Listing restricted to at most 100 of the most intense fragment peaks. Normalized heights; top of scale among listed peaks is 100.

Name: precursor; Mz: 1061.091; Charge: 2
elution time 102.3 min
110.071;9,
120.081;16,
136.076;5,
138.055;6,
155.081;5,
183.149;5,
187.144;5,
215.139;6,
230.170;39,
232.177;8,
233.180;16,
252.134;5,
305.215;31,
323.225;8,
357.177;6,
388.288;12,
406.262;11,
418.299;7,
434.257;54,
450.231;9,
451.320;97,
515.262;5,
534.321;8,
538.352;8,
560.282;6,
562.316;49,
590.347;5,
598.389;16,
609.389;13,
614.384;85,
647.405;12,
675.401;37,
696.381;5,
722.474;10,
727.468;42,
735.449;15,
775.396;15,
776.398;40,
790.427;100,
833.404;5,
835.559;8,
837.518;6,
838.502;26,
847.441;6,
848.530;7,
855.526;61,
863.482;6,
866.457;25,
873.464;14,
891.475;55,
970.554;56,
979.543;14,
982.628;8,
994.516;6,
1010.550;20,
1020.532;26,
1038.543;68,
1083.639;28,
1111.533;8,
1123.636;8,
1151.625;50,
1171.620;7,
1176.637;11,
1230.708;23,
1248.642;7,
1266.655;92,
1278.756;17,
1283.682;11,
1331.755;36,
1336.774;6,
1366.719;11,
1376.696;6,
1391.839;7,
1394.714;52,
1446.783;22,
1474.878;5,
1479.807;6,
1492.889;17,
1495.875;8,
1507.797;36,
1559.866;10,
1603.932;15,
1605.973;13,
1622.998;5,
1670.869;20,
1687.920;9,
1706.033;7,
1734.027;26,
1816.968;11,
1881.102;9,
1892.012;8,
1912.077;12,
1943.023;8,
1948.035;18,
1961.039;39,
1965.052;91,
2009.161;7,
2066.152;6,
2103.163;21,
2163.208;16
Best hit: (tmtpro)-EQLDTFIDQLYK(tmtpro)
Match confidence: 99%
Calculated mass: 2120.1651 Da
Share of listed intensity explained: 63%
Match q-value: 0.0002
Taxon: Rattus norvegicus
Residues whose order the peaks leave open: none
Peak labels:
120.08,Imm-F
136.08,Imm-Y
305.22,intact tag
357.18,internal QLD
406.26,a1
434.26,b1
451.32,y1
534.32,a2
562.32,b2
614.38,y2
647.41,a3
675.40,b3
727.47,y3
790.43,b4
837.52,y4-H2O
838.50,y4-NH3
855.53,y4
863.48,a5
873.46,b5-H2O
891.48,b5
970.55,y5
1010.55,a6
1020.53,b6-H2O
1038.54,b6
1083.64,y6
1123.64,a7
1151.63,b7
1230.71,y7
1248.64,b8-H2O
1266.66,b8
1331.76,y8
1366.72,a9
1376.70,b9-H2O
1394.71,b9
1446.78,y9
1479.81,a10
1507.80,b10
1559.87,y10
1670.87,b11
1687.92,y11

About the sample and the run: The origin of the sample is Rattus norvegicus. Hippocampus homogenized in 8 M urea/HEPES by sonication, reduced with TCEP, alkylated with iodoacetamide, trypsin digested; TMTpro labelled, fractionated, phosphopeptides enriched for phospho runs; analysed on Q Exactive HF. The sample: material: hippocampus; time: young adult (8 weeks old at start); tmt mix: ethanol gavage and water gavage rats; fraction: 3. For digestion, trypsin was used. Which instrument? Q Exactive HF.